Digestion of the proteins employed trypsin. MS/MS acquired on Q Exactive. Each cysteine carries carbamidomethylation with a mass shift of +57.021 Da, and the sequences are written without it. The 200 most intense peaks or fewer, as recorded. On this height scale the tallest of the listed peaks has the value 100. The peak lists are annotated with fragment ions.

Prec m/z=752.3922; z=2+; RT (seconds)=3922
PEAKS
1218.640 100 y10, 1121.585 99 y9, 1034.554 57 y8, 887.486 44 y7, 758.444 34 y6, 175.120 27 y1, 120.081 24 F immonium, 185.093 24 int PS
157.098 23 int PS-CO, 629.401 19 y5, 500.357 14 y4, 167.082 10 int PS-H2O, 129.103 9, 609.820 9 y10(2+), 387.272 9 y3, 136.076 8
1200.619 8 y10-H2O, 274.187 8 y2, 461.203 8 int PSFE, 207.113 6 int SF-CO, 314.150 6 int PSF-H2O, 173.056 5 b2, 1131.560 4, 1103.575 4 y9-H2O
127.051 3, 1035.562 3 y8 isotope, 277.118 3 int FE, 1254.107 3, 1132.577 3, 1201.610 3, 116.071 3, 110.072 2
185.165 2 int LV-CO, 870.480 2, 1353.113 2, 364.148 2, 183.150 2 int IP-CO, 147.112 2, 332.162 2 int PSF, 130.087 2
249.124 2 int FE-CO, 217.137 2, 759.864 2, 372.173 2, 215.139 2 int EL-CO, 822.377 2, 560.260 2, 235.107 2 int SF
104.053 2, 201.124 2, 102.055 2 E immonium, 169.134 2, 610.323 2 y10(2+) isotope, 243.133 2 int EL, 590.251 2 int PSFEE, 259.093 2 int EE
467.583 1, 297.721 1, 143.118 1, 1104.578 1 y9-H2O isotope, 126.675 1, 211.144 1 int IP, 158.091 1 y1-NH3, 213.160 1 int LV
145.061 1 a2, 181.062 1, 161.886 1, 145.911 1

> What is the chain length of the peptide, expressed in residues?
Number of residues: 13.

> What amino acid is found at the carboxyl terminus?
Residue: arginine (R).

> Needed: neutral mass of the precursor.
1502.770 Da; that is (m/z − 1.00728) times 2.

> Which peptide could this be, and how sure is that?
1. GDIPSFEEELLVR - 99%